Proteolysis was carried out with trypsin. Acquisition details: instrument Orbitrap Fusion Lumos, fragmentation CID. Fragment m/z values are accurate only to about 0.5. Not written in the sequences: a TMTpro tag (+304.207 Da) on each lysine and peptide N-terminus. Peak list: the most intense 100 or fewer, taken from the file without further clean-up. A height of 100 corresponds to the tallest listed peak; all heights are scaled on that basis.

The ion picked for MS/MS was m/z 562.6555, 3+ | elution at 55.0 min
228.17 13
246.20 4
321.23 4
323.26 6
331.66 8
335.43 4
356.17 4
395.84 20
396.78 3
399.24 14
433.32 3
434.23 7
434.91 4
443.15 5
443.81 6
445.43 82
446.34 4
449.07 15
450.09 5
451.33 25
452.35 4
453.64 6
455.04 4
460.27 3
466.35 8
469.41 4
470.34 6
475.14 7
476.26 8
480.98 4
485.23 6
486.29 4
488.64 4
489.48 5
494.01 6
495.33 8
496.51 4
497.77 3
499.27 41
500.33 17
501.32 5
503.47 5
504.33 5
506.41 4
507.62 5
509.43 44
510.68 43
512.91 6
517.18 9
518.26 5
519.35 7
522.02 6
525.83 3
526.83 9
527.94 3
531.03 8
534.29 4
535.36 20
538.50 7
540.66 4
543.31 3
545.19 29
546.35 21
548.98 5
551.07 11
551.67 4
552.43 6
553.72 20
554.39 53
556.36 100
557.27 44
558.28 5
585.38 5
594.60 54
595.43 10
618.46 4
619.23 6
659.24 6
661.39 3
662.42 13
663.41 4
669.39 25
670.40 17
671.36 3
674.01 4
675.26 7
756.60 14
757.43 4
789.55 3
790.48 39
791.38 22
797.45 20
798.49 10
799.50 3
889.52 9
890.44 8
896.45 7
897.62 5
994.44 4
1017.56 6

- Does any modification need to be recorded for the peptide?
  None to report.

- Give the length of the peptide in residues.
  Residue count: 12.

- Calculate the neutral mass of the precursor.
  Neutral mass = 3 × (m/z − 1.00728) = 1684.945 Da.

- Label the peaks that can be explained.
  y_4+	499.27
y_5+	556.36
y_6+	669.39
y_7+	797.45
y_7++	399.24
y_8+	896.45
y_8++	449.07
b_1+	434.23
b_3+	662.42
b_4+	790.48
b_4++	395.84
b_5+	889.52
b_5++	445.43
b_6+	1017.56
b_6++	509.43
b_8++	594.60
b_11++	756.60
a_2+	535.36
y_4+ 13C	500.33
y_5+ 13C	557.27
b_3+ 13C	663.41
b_4+ 13C	791.38
y_7+ 13C	798.49
y_8+ 13C	897.62

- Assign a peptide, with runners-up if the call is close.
  EEVQVQLGPQVR (confident, 99%)

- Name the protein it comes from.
  Small ribosomal subunit protein uS11A (RpS14a, C0HKA0), residues 11 to 22.

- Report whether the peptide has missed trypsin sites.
  No missed cleavages.

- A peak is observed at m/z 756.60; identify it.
  Peak m/z 756.60 -> b_11++: the first 11 residues (EEVQVQLGPQV), charge 2+.

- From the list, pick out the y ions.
  y4, y5, y6, y7 and y8.